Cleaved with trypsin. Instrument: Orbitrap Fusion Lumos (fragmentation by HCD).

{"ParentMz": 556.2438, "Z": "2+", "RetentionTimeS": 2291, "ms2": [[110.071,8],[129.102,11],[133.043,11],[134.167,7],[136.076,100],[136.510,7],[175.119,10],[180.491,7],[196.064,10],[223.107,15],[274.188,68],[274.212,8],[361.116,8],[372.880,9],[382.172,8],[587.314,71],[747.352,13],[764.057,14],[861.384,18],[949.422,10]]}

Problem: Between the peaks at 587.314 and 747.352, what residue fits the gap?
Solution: Gap: 160.038 | Match: cysteine (C) with carbamidomethylation | Residue mass: 160.031

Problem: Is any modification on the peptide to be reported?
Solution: Yes, report carbamidomethylation on C4.

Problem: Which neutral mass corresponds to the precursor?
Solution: Evaluating 2 × (m/z − 1.00728) gives 1110.473 Da.

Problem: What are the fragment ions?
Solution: 175.119: y1, 274.188: y2, 587.314: y5, 747.352: y6, 861.384: y7, 223.107: a2, 133.043: Imm-C(cam), 136.076: Imm-Y

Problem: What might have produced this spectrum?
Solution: {"YSNC[Carbamidomethyl]PTDVR": "secure, 99%"}